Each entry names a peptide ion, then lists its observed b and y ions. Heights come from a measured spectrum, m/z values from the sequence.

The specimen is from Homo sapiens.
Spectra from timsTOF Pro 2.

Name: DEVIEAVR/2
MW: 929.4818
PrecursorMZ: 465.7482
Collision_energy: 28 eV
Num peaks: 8
245.077 32 b(2)
344.145 15 b(3)
345.224 19 y(3)
457.229 8 b(4)
474.267 100 y(4)
587.351 36 y(5)
686.420 80 y(6)
815.462 11 y(7)

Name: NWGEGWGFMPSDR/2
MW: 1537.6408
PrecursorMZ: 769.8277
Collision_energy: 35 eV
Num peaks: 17
301.130 46 b(2)
358.151 31 b(3)
377.178 19 y(3)
474.231 74 y(4)
487.194 31 b(4)
544.215 40 b(5)
605.271 60 y(5)
730.294 82 b(6)
752.340 40 y(6)
787.316 19 b(7)
809.361 100 y(7)
934.384 52 b(8)
995.440 36 y(8)
1052.462 49 y(9)
1065.425 15 b(9)
1181.504 28 y(10)
1238.526 29 y(11)

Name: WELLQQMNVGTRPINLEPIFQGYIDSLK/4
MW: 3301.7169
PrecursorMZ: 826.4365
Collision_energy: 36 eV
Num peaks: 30
429.213 15 b(3)
462.245 23 y(8)++
462.256 21 y(4)
535.779 20 y(9)++
542.297 19 b(4)
575.340 17 y(5)
640.848 64 y(11)++
670.356 9 b(5)
705.369 15 y(12)++
738.403 58 y(6)
795.425 100 y(7)
798.414 17 b(6)
833.940 7 b(14)++
890.962 14 b(15)++
923.483 29 y(8)
929.455 7 b(7)
947.504 22 b(16)++
1012.025 28 b(17)++
1043.498 9 b(8)
1060.552 22 b(18)++
1070.552 28 y(9)
1081.086 14 y(19)++
1117.094 22 b(19)++
1130.620 18 y(20)++
1142.566 9 b(9)
1183.636 6 y(10)
1254.657 4 b(21)++
1280.688 18 y(11)
1300.635 19 b(11)
1456.737 8 b(12)

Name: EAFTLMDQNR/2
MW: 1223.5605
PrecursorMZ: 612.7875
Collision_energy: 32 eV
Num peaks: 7
348.155 98 b(3)
417.220 57 y(3)
532.247 57 y(4)
663.288 51 y(5)
776.372 89 y(6)
877.420 100 y(7)
1024.488 43 y(8)

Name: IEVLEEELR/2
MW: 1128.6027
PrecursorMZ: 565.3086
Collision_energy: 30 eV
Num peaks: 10
243.134 24 b(2)
342.202 31 b(3)
417.246 26 y(3)
546.288 37 y(4)
584.329 41 b(5)
675.331 37 y(5)
713.372 43 b(6)
788.415 54 y(6)
887.483 100 y(7)
1016.526 30 y(8)

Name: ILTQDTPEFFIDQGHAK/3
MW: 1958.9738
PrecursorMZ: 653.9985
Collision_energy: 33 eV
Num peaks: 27
328.223 8 b(3)
355.209 17 y(3)
384.704 23 y(7)++
412.230 48 y(4)
458.238 30 y(8)++
531.772 19 y(9)++
540.289 7 y(5)
571.309 20 b(5)
644.820 87 y(11)++
655.316 100 y(6)
672.356 18 b(6)
695.344 51 y(12)++
752.857 35 y(13)++
768.400 81 y(7)
769.409 30 b(7)
816.886 22 y(14)++
867.410 35 y(15)++
898.452 19 b(8)
915.468 28 y(8)
923.952 21 y(16)++
1045.520 22 b(9)
1062.537 27 y(9)
1191.579 17 y(10)
1192.589 23 b(10)
1288.632 25 y(11)
1389.680 15 y(12)
1504.707 3 y(13)

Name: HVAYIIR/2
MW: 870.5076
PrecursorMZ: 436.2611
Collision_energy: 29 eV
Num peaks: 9
237.135 22 b(2)
288.203 7 y(2)
308.172 18 b(3)
401.287 6 y(3)
471.235 12 b(4)
564.350 30 y(4)
584.319 14 b(5)
635.388 100 y(5)
734.456 46 y(6)

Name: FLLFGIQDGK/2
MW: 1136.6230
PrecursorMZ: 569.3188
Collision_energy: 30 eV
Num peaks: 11
261.160 82 b(2)
319.161 46 y(3)
374.244 82 b(3)
447.220 100 y(4)
560.304 62 y(5)
617.325 96 y(6)
764.394 66 y(7)
819.476 63 b(7)
877.478 95 y(8)
990.562 76 y(9)
991.525 70 b(9)

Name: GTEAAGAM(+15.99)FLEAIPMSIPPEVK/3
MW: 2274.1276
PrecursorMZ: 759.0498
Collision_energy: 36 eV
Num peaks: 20
430.193 13 b(5)
472.277 38 y(4)
487.215 19 b(6)
499.273 58 y(9)++
555.815 21 y(10)++
558.252 22 b(7)
569.329 100 y(5)
682.413 7 y(6)
705.287 19 b(8)
769.445 24 y(7)
852.356 4 b(9)
900.486 21 y(8)
923.478 4 y(17)++
965.440 18 b(10)
997.539 84 y(9)
1094.482 11 b(11)
1110.623 20 y(10)
1165.519 20 b(12)
1278.604 9 b(13)
1310.702 13 y(12)

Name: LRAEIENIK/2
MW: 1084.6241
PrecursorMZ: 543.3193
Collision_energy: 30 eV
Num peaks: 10
341.230 32 b(3)
374.240 25 y(3)
470.272 44 b(4)
583.356 54 b(5)
616.366 27 y(5)
712.399 76 b(6)
745.409 29 y(6)
816.446 40 y(7)
826.442 100 b(7)
939.526 42 b(8)

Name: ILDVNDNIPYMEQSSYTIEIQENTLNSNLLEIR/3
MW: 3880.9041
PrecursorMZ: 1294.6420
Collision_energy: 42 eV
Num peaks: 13
417.246 57 y(3)
530.330 73 y(4)
643.414 49 y(5)
772.407 68 y(13)++
828.949 91 y(14)++
844.489 86 y(7)
893.471 39 y(15)++
897.468 100 b(8)
958.532 49 y(8)
1071.616 54 y(9)
1233.130 38 y(21)++
1493.229 63 y(25)++
1543.807 23 y(13)

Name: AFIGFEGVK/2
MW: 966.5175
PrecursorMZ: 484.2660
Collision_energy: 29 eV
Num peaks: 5
303.203 81 y(3)
332.197 62 b(3)
579.314 72 y(5)
636.335 87 y(6)
749.419 100 y(7)

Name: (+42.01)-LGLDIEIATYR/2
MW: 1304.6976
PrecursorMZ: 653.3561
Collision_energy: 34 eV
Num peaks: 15
326.207 47 b(3)
338.182 39 y(2)
439.230 25 y(3)
441.234 42 b(4)
510.267 24 y(4)
554.318 30 b(5)
623.351 30 y(5)
683.361 41 b(6)
752.394 100 y(6)
796.445 21 b(7)
865.478 27 y(7)
867.482 17 b(8)
968.530 42 b(9)
980.505 68 y(8)
1093.589 38 y(9)